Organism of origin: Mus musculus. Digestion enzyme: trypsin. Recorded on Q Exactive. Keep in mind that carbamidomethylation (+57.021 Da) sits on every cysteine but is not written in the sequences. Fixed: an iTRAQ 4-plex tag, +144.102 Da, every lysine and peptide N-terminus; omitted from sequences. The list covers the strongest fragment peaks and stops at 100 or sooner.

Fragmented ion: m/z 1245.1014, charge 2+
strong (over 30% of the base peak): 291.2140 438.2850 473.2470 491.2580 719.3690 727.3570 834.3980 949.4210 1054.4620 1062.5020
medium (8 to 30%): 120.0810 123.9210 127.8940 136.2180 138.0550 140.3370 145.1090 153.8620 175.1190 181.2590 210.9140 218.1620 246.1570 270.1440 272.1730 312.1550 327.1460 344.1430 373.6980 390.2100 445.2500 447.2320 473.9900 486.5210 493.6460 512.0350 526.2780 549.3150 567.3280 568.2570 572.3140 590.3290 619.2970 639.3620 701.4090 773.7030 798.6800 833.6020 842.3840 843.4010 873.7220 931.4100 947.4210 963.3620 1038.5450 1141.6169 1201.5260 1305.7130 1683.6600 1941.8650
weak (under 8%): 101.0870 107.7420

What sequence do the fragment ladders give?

The neutral mass is 2488.188 Da for the 2+ precursor at m/z 1245.1014.

y ladder, starting at 19.018 for water plus a proton, read from the C-terminus:
y1 291.2140: +272.1962 = K(+144.10)
y2 438.2850: +147.0710 = F
y3 567.3280: +129.0430 = E
y4 727.3570: +160.0290 = C(+57.02)
y5 842.3840: +115.0270 = D
y7 1054.4620: +212.0780 = possibly D + P
y8 1201.5260: +147.0640 = F
From: last y ion; to: whole peptide (MH+); difference: 1287.67 = a stretch of undetermined residues

b ladder, starting at 1.007 for a proton, read from the N-terminus:
b1 246.1570: +245.1497 = T with the terminal +144.10
b3 390.2100: +144.0530 = possibly G + S
b4 491.2580: +101.0480 = T
b5 590.3290: +99.0710 = V
b6 719.3690: +129.0400 = E
b7 834.3980: +115.0290 = D
b8 949.4210: +115.0230 = D
b9 1062.5020: +113.0810 = L/I

b 1062.5020 plus y 1201.5260 differs from the neutral mass plus two protons by 226.17 = maybe L/I + L/I

These singly charged ions give only part of the sequence: T[144.0530 Da]TVEDDL[226.17 Da]F[212.0780 Da]DCEFK. L stands for leucine or isoleucine, which have the same mass.

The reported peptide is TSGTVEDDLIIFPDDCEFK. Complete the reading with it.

SG weighs 144.053, for the gap of 144.0530.
II weighs 226.168, for the gap of 226.17.
PD weighs 212.080, for the gap of 212.0780.
Total: 2488.192 Da calculated, 2488.188 Da from the precursor.

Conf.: confident
Fragment annotation: F immonium = 120.0810, whole tag = 145.1090, a1 = 218.1620, b1 = 246.1570, y1 = 291.2140, internal VED = 344.1430, b3 = 390.2100, y2 = 438.2850, b4-H2O = 473.2470, b4 = 491.2580, y3-H2O = 549.3150, y3 = 567.3280, b5-H2O = 572.3140, b5 = 590.3290, b6 = 719.3690, y4 = 727.3570, b7 = 834.3980, y5 = 842.3840, b8-H2O = 931.4100, b8 = 949.4210, y7 = 1054.4620, b9 = 1062.5020, y8 = 1201.5260